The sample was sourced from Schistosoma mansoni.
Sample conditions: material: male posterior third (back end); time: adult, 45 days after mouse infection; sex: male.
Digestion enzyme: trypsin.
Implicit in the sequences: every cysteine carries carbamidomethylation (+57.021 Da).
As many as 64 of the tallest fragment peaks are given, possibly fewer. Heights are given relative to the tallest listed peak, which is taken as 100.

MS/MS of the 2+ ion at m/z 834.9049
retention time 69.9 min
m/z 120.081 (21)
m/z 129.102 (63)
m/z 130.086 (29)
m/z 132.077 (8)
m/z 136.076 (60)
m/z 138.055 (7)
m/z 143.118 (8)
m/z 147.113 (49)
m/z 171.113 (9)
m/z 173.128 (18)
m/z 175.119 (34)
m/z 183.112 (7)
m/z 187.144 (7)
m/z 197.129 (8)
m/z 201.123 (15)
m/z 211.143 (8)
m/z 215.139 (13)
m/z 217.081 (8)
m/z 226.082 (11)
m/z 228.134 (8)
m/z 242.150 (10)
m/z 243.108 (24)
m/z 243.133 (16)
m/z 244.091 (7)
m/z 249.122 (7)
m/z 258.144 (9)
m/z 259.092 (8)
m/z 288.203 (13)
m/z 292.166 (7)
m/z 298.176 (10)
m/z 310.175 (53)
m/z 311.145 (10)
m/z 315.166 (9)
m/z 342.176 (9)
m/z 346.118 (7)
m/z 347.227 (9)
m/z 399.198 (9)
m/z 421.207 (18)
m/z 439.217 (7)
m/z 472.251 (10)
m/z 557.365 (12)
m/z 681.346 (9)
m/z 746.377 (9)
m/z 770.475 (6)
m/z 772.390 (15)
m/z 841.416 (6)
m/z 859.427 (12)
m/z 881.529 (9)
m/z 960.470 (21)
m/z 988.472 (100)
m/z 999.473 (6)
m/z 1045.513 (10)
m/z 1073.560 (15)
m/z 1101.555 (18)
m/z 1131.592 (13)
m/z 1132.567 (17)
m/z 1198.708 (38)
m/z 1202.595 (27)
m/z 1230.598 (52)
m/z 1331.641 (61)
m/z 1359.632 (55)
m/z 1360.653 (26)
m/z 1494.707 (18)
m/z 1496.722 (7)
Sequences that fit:
1. SIRDQTASELEEYK 0.99
Mods: none
Calculated mass: 1667.8002 Da
Precursor error: -3.0 ppm
Explained intensity: 65%
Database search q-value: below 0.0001
Neutral mass: 1667.795 Da
Residues the ladder does not order: S1-I2, R3-D4, Q5-A7
Assignments: {"y1 +K": 147.11, "y2 +Y": 310.18, "y3 +E": 439.22, "y5 +LE": 681.35, "b2 +SI": 201.12, "b4 +RD": 472.25, "b7 +QTA": 772.39, "b8 +S": 859.43, "b9 +E": 988.47, "b10 +L": 1101.56, "b11 +E": 1230.60, "b12 +E": 1359.63, "y1-18": 129.10, "y1-17": 130.09, "y2-18": 292.17, "y3-18": 421.21, "b2-18": 183.11, "b8-18": 841.42, "a2": 173.13, "a9": 960.47, "a10": 1073.56, "a11": 1202.60, "a12": 1331.64, "internal-EL-28": 215.14, "internal-SE": 217.08, "internal-EL": 243.13, "internal-DQ": 244.09, "internal-EE": 259.09, "imm Y": 136.08}